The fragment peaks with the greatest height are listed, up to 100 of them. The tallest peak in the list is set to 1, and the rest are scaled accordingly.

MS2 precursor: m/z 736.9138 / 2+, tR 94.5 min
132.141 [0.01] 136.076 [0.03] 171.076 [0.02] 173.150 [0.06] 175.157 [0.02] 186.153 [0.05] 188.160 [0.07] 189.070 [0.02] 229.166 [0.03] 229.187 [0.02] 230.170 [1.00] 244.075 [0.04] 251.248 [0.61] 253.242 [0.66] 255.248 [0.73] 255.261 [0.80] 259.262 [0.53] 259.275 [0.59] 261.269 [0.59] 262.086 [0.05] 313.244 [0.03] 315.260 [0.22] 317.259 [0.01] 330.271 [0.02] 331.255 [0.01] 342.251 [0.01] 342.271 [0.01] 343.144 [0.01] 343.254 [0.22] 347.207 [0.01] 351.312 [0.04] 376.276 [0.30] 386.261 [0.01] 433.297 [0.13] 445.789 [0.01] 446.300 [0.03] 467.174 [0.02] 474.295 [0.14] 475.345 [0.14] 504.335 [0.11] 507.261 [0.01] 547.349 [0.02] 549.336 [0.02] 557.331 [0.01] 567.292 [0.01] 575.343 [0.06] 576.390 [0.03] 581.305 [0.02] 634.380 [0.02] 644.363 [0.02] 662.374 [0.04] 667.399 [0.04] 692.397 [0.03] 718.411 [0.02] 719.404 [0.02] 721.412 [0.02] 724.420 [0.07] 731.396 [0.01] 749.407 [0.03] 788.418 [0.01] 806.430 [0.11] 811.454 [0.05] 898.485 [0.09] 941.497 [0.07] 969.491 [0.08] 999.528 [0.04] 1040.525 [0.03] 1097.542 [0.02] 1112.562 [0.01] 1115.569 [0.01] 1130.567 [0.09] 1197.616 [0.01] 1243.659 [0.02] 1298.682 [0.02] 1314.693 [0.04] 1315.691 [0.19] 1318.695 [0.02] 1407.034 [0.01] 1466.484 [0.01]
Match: [TMT6plex]-IMTSSGYAGK[TMT6plex]
Estimated confidence: confident
PTMs: a TMT 6/10/11-plex tag on the N-terminus and a TMT 6/10/11-plex tag on K10
Chemical formula: C59[13C]8H111N13[15N]2O19S
Calculated mass: 1471.8110 Da
Share of listed intensity explained: 35%
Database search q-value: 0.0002
Source protein: 3-hydroxyisobutyrate dehydrogenase (MGAL_10B085375, A0A8B6EHW7)
Location: 316-325
Species: Mytilus galloprovincialis
Neutral mass: 1471.813 Da
Order not shown by the fragments: none
Peaks accounted for:
ion	m/z
imm(Y)	136.076
whole tag	230.170
a1	315.260
b1	343.254
y1	376.276
y2	433.297
a2	446.300
b2	474.295
y3	504.335
a3	547.349
b3-H2O	557.331
b3	575.343
a4	634.380
b4-H2O	644.363
b4	662.374
y4	667.399
a5	721.412
y5	724.420
b5-H2O	731.396
b5	749.407
b6-H2O	788.418
b6	806.430
y6	811.454
y7	898.485
a7	941.497
b7	969.491
y8	999.528
b8	1040.525
b9	1097.542
y9-H2O	1112.562
y9	1130.567

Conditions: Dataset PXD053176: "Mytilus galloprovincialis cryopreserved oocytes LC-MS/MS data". The biological material was derived from Mytilus galloprovincialis. Experimental condition: material: oocytes; multiplexed conditions: seawater control, DMSO 1.5 M, ethylene glycol 1.5 M, each cryoprotectant with flash freezing or monitored slow freezing; fraction: 6. The digesting enzyme was trypsin. These spectra were measured on LTQ Orbitrap Elite.